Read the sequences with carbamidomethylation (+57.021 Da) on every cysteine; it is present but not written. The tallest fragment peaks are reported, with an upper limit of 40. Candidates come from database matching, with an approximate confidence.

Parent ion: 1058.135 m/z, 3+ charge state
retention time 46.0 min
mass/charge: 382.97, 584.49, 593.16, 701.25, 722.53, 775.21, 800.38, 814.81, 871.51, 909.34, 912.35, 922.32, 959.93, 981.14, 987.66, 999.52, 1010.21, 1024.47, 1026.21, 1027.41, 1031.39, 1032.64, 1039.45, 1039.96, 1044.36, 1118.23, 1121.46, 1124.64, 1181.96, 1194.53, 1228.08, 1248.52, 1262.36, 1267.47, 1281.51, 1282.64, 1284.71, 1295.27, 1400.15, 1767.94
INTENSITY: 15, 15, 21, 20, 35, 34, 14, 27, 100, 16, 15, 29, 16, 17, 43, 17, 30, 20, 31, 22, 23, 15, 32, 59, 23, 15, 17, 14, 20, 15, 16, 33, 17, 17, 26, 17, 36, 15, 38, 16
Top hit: KNGTPLPNTGATDGGAGETGGADEATGGGGDDQAR
P(correct): 60%
Neutral mass: 3171.383 Da
Fragment ions: 701.25 is y7-NH3+, 775.21 is y8+, 1124.64 is a12+, 1228.08 is b28++, 1248.52 is y13+, 1267.47 is b13+, 1281.51 is y29++, 1284.71 is b30++, 1400.15 is b32++

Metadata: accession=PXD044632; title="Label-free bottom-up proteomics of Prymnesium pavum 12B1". Derived from Prymnesium parvum. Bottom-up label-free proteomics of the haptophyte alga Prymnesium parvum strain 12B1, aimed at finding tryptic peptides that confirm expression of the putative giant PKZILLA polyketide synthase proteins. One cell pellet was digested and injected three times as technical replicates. Recorded for this sample: strain: 12B1; material: lyophilized cell pellet; extract: tryptic peptides (urea/SDS lysate). Digestion was done with trypsin. Spectra were acquired by CID fragmentation; the instrument was Orbitrap Fusion. MS2 resolution: low (0.5 m/z tolerance).